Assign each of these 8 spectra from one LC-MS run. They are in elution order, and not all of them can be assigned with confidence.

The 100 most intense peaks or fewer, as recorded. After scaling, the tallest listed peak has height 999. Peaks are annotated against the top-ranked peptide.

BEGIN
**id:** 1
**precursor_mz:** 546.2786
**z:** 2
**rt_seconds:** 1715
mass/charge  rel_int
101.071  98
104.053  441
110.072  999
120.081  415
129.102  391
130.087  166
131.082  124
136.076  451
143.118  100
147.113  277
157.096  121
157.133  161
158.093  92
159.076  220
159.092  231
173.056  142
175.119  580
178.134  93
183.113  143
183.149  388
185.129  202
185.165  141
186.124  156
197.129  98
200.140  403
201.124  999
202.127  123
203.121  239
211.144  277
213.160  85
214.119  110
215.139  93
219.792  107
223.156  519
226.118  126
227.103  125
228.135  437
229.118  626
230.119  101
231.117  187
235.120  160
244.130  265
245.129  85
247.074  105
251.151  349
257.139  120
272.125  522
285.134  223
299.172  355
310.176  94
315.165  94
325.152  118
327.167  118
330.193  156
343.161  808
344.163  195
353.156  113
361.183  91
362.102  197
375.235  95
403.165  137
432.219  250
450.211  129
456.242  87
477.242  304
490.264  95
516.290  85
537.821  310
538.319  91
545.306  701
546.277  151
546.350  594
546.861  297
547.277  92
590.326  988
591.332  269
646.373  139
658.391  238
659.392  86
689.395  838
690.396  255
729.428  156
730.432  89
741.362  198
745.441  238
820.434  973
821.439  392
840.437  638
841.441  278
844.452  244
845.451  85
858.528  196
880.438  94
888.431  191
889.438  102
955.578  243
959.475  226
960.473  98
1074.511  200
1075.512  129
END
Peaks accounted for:
mz,ion
104.053,Imm-M
158.093,y1-NH3
173.056,b2
175.119,y1
244.130,a3
272.125,b3
403.165,b4
477.242,y4
546.277,prec++
590.326,y5
591.332,y5 M+1
689.395,y6
690.396,y6 M+1
820.434,y7
821.439,y7 M+1
Ranked matches:
1. N(deam)GVMVINTSR [confident]
Modified residues: deamidation on N1
Chemical formula: C44H78N14O16S
Theoretical neutral mass: 1090.5441 Da
Stretches of unproven order: N1-G2, N7-S9

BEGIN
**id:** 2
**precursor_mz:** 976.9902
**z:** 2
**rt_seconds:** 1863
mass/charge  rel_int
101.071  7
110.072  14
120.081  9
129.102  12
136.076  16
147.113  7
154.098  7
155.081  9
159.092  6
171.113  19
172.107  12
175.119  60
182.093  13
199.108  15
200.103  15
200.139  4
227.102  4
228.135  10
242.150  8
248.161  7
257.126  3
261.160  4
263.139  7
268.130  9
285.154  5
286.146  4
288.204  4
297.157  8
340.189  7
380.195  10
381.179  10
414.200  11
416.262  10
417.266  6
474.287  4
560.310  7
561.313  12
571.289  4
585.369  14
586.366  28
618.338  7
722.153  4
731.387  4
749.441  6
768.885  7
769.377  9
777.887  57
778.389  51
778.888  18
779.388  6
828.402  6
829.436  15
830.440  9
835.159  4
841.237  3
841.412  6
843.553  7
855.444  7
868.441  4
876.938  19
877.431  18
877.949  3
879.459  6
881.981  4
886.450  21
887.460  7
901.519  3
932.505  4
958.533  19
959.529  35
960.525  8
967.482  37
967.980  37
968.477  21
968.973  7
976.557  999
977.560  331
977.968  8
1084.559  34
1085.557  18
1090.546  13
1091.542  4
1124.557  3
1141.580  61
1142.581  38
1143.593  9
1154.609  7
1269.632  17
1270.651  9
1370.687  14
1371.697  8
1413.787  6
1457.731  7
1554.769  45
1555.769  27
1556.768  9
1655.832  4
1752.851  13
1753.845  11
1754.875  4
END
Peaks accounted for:
mz,ion
101.071,a1
155.081,int(GP)
159.092,Imm-W
171.113,int(PT-CO)
172.107,a2
175.119,y1
182.093,b2-H2O
199.108,int(PT)
200.103,b2
288.204,y2
297.157,b3
380.195,b4-H2O
381.179,b4-NH3
414.200,int(PSTQ)
474.287,y3
561.313,y4
571.289,y11++
618.338,y5
768.885,y15-H2O++
769.377,y15-NH3++
777.887,y15++
778.389,y15++ M+1
778.888,y15++ M+2
779.388,y15++ M+3
828.402,y16++
829.436,y7
830.440,y7 M+1
868.441,y8-H2O
876.938,y17++
886.450,y8
887.460,y8 M+1
967.482,prec-H2O++
967.980,prec-H2O++ M+1
968.477,prec-H2O++ M+2
968.973,prec-H2O++ M+3
1084.559,y10
1085.557,y10 M+1
1124.557,y11-NH3
1141.580,y11
1142.581,y11 M+1
1143.593,y11 M+2
1269.632,y12
1370.687,y13
1371.697,y13 M+1
1457.731,y14
1554.769,y15
1555.769,y15 M+1
1556.768,y15 M+2
1655.832,y16
1752.851,y17
1753.845,y17 M+1
Ranked matches:
1. QAPTPSTQGPTGPNGSWLR with an M+1 precursor [confident]
Modified residues: none
Chemical formula: C84H130N26O28
Theoretical neutral mass: 1950.9548 Da
Stretches of unproven order: Q1-A2, P10-T11, P13-N14

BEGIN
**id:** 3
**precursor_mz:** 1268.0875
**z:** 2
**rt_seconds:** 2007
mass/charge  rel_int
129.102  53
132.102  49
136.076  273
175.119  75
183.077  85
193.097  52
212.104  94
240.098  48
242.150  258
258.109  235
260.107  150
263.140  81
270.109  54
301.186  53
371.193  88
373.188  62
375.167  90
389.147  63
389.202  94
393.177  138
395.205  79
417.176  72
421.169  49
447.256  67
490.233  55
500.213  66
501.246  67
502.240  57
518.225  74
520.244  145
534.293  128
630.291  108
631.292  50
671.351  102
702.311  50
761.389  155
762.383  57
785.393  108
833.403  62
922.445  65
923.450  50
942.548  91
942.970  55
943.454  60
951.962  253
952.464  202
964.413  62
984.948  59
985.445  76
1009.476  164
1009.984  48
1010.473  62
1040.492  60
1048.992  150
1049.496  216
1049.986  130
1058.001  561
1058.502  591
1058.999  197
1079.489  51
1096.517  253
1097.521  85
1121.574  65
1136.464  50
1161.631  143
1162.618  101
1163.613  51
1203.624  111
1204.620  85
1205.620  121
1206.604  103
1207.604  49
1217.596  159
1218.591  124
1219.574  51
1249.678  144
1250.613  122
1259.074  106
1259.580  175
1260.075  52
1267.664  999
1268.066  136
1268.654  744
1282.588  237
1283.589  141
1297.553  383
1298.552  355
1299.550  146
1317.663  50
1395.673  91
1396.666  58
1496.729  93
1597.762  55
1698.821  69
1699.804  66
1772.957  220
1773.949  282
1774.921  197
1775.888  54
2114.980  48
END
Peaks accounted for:
mz,ion
129.102,y1-H2O
136.076,Imm-Y
183.077,b2-H2O
240.098,b3-H2O
258.109,b3
270.109,int(PN(deam)G)
393.177,a4
417.176,int(PN(deam)GF)
421.169,b4
447.256,y4
490.233,a5
500.213,b5-H2O
518.225,b5
534.293,y5
671.351,y6
785.393,y7
922.445,y8
923.450,y8 M+1
942.970,y17-H2O++
943.454,y17-NH3++
951.962,y17++
952.464,y17++ M+1
1009.476,y9
1010.473,y9 M+1
1048.992,y19-H2O++
1049.496,y19-NH3++
1058.001,y19++
1058.502,y19++ M+1
1058.999,y19++ M+2
1079.489,y10-NH3
1096.517,y10
1097.521,y10 M+1
1259.074,prec-H2O++
1259.580,prec-H2O++ M+1
1260.075,prec-H2O++ M+2
1282.588,y11
1283.589,y11 M+1
1395.673,y12
1396.666,y12 M+1
1496.729,y13
1597.762,y14
1698.821,y15
2114.980,y19
Ranked matches:
1. EAGYPN(deam)GFTTTLWSSHNHSTAQK [fairly confident]
Modified residues: deamidation on N6
Chemical formula: C111H159N31O38
Theoretical neutral mass: 2534.1462 Da
Stretches of unproven order: E1-G3, G7-F8, T20-K23

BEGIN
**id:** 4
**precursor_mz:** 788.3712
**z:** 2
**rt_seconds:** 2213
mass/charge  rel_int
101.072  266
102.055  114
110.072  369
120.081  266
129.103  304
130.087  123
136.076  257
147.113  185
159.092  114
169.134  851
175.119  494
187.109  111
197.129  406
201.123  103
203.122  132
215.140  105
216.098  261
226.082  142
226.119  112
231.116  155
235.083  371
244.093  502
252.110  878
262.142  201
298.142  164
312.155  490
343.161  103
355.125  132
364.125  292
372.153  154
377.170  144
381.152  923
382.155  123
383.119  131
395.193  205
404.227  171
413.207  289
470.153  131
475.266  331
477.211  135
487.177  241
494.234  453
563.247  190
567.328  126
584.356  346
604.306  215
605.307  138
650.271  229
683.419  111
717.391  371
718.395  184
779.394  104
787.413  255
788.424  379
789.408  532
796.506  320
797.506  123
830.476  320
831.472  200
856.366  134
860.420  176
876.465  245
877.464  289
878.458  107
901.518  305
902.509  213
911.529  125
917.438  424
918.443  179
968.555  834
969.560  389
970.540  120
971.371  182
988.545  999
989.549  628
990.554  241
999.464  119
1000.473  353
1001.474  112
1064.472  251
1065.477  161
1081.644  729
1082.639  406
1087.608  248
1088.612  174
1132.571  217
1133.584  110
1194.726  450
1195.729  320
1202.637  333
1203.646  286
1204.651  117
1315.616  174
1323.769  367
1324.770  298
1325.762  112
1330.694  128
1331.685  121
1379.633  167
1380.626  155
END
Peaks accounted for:
mz,ion
129.103,y1-H2O
130.087,y1-NH3
147.113,y1
159.092,Imm-W
169.134,a2
197.129,b2
262.142,y2
312.155,b3
377.170,y3
395.193,b4-H2O
413.207,b4
563.247,y4
650.271,y5
860.420,y7
917.438,y8
918.443,y8 M+1
1000.473,y9-CH4SO
1001.474,y9-CH4SO M+1
1064.472,y9
1065.477,y9 M+1
1315.616,y12-CH4SO
1379.633,y12
1380.626,y12 M+1
Ranked matches:
1. PVDTVM(ox)GPLSWDDK [confident]
Modified residues: oxidation on M6
Chemical formula: C69H106N16O24S
Theoretical neutral mass: 1574.7287 Da
Stretches of unproven order: P1-V2, P8-L9

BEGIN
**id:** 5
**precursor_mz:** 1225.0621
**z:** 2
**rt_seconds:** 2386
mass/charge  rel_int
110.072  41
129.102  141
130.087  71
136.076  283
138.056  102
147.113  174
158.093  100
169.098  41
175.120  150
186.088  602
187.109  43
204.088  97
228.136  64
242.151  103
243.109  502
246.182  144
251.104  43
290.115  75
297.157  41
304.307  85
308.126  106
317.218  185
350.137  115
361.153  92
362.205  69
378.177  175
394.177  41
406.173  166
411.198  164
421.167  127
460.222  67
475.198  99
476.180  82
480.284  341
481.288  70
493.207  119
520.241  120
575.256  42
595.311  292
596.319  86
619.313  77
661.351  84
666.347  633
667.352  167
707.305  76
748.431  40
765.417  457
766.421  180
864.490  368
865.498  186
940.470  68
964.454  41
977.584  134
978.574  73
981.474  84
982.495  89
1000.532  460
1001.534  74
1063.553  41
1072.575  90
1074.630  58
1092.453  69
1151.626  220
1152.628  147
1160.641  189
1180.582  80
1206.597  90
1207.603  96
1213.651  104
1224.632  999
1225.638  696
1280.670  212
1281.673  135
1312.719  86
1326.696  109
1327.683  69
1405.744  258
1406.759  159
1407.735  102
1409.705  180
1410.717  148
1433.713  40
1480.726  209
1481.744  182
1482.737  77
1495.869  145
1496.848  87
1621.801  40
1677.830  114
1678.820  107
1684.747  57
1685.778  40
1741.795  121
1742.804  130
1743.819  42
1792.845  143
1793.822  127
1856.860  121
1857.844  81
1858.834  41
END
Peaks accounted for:
mz,ion
129.102,y1-H2O
130.087,y1-NH3
136.076,Imm-Y
147.113,y1
158.093,a2
169.098,int(SV-H2O)
186.088,b2
187.109,int(SV)
243.109,b3
246.182,y2
251.104,int(YS)
290.115,int(GYS-H2O)
308.126,int(GYS)
317.218,y3
350.137,int(ADY)
378.177,a4
406.173,b4
475.198,b5-H2O
476.180,b5-NH3
480.284,y4
481.288,y4 M+1
493.207,b5
575.256,b6-NH3
595.311,y5
596.319,y5 M+1
666.347,y6
667.352,y6 M+1
707.305,b7
765.417,y7
766.421,y7 M+1
864.490,y8
865.498,y8 M+1
977.584,y9
1151.626,y10
1152.628,y10 M+1
1280.670,y11
1281.673,y11 M+1
1409.705,y12
1410.717,y12 M+1
1480.726,y13
1677.830,y16-CH4SO
1678.820,y16-CH4SO M+1
1741.795,y16
1742.804,y16 M+1
1743.819,y16 M+2
1792.845,y17-CH4SO
1856.860,y17
Ranked matches:
1. NAGYSVDGGM(ox)AEEC(pam)IVVADYAVK with an M+1 precursor [confident]
Modified residues: oxidation on M10 and propionamide on C14
Chemical formula: C104H162N26O38S2
Theoretical neutral mass: 2447.0985 Da
Stretches of unproven order: N1-A2, G8-M10

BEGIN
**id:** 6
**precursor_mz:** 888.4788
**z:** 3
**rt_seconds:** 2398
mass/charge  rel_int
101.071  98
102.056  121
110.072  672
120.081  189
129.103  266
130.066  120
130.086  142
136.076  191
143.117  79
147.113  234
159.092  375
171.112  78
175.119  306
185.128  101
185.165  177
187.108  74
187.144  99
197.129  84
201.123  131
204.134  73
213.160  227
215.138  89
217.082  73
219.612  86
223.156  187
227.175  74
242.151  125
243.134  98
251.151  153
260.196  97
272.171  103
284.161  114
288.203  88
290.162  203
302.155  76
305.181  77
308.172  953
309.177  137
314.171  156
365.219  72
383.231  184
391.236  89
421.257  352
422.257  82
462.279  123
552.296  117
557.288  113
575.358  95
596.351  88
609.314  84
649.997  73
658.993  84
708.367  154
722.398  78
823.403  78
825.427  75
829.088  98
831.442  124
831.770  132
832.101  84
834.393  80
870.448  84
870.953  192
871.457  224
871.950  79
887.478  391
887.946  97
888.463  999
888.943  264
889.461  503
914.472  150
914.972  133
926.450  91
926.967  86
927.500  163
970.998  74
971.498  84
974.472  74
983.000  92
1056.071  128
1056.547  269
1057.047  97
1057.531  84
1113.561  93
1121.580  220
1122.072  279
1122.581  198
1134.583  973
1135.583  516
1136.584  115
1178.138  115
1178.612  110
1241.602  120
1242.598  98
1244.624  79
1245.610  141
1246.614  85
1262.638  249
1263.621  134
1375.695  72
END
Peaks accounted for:
mz,ion
102.056,Imm-E
110.072,Imm-H
129.103,y1-H2O
130.086,y1-NH3
143.117,a2
147.113,y1
171.112,b2
260.196,y2
290.162,b3-H2O
302.155,int(IMG)
308.172,b3
309.177,b3 M+1
391.236,y3
421.257,b4
422.257,b4 M+1
462.279,y4
552.296,b5
575.358,y5
609.314,b6
722.398,b7
870.953,y16++
871.457,y16++ M+1
914.472,y17++
914.972,y17++ M+1
970.998,y18++
971.498,y18++ M+1
1056.071,y20++
1121.580,y21++
1122.072,y21++ M+1
1122.581,y21++ M+2
1178.138,y22++
Ranked matches:
1. AVHIMGLLSPGGVHSHDEHILAMIK with an M+1 precursor [fairly confident]
Modified residues: none
Chemical formula: C118H192N34O32S2
Theoretical neutral mass: 2661.3883 Da
Stretches of unproven order: A1-V2, P10-I20

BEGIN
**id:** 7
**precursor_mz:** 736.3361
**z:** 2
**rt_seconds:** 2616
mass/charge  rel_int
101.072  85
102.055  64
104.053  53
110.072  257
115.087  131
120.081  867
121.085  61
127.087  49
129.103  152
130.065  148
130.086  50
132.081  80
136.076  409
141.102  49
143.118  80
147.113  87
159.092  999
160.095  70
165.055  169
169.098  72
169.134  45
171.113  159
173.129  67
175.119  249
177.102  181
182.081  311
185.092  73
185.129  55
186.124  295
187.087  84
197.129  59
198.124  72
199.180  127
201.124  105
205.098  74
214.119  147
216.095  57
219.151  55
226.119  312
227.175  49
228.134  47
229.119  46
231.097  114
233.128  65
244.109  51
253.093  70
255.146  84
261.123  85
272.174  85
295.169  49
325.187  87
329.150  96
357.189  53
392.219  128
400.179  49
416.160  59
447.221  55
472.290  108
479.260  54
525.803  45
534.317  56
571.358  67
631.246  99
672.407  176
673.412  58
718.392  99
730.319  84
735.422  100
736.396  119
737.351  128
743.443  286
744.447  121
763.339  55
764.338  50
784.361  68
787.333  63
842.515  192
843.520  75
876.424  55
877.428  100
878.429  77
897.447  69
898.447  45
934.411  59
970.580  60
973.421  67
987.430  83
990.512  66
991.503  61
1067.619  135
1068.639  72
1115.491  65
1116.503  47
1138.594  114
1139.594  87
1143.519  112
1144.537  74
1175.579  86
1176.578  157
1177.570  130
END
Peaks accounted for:
mz,ion
101.072,Imm-Q
110.072,Imm-H
120.081,Imm-F
121.085,Imm-F M+1
136.076,Imm-Y
143.118,a2
159.092,Imm-W
160.095,Imm-W M+1
171.113,b2
182.081,y1
329.150,y2
357.189,b3
416.160,int(YHD)
987.430,b8
1115.491,y9
1116.503,y9 M+1
1143.519,b10
Ranked matches:
1. LGWSQYHDVGFY [leaning]

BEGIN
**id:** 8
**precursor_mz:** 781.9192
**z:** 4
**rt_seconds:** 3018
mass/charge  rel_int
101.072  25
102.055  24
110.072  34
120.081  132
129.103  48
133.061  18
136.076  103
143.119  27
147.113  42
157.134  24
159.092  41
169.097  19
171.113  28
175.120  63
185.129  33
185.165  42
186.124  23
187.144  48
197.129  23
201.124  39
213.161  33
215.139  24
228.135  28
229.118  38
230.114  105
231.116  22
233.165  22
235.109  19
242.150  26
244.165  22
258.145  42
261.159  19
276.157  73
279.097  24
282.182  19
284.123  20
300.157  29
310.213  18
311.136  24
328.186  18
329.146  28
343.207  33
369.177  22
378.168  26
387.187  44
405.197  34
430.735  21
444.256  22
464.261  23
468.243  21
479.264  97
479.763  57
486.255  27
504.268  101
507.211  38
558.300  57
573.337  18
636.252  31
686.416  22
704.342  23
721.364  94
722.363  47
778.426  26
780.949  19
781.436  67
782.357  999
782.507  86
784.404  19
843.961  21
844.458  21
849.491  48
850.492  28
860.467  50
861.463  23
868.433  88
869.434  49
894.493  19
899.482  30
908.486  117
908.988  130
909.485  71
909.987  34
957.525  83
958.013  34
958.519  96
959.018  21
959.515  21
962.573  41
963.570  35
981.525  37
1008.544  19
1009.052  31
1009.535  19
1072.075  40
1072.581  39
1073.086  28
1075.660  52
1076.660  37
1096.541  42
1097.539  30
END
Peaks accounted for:
mz,ion
101.072,Imm-Q
102.055,a1
110.072,Imm-H
120.081,Imm-F
136.076,Imm-Y
175.120,y1
230.114,a2
231.116,a2 M+1
311.136,b3-H2O
328.186,int(VLD)
329.146,b3
343.207,y3
444.256,y4
558.300,y5
704.342,y6-NH3
721.364,y6
722.363,y6 M+1
778.426,b16-H2O++
843.961,b17++
844.458,b17++ M+1
868.433,y7
869.434,y7 M+1
899.482,y25+++
908.486,b18++
908.988,b18++ M+1
909.485,b18++ M+2
909.987,b18++ M+3
958.013,b19++
958.519,b19++ M+1
959.018,b19++ M+2
959.515,b19++ M+3
981.525,y8
1072.075,b21++
1072.581,b21++ M+1
1073.086,b21++ M+2
1096.541,y9
1097.539,y9 M+1
Ranked matches:
1. EQAVTVKPAAHPVGSTLEVLDLFYNTPAR with an M+1 precursor [fairly confident]
Modified residues: none
Chemical formula: C141H223N37O43
Theoretical neutral mass: 3122.6400 Da
Stretches of unproven order: E1-A3, T5-L17, P27-A28

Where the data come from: Protease: trypsin. Source instrument: Q Exactive.